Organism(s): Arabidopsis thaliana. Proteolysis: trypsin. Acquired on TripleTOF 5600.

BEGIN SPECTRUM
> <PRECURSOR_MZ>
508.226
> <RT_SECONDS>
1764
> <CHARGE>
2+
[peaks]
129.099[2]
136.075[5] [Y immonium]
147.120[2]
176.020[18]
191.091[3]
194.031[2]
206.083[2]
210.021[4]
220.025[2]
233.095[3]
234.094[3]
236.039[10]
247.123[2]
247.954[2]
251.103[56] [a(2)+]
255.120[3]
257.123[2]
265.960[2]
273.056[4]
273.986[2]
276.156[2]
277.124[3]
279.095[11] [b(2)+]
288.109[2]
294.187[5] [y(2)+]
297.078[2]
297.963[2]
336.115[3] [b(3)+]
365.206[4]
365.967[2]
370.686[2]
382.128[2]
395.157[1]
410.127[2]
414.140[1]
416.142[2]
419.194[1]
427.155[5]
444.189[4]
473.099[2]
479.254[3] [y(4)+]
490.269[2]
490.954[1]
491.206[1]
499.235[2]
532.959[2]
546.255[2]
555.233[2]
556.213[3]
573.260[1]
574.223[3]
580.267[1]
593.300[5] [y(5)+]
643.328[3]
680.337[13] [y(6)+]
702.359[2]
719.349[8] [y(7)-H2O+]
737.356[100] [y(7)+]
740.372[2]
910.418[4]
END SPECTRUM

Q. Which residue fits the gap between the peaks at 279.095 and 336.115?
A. Observed difference: 57.020. Matching residue: glycine (G). Residue mass: 57.021.

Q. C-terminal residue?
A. The residue is lysine (K).

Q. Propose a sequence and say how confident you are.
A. DYGSNNAFK
Match confidence: very strong

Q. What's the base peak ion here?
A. m/z 737.356 is labelled y(7)+, which refers to the last 7 residues (GSNNAFK), charge 1+.

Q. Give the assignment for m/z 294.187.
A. m/z 294.187 is due to y(2)+, that is, the last 2 residues (FK), charge 1+.

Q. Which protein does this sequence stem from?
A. Plant UBX domain-containing protein 10 (PUX10, Q9M0N1), residues 174 to 182 (other genes whose proteins hold it: 3).

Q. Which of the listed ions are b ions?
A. b2 and b3.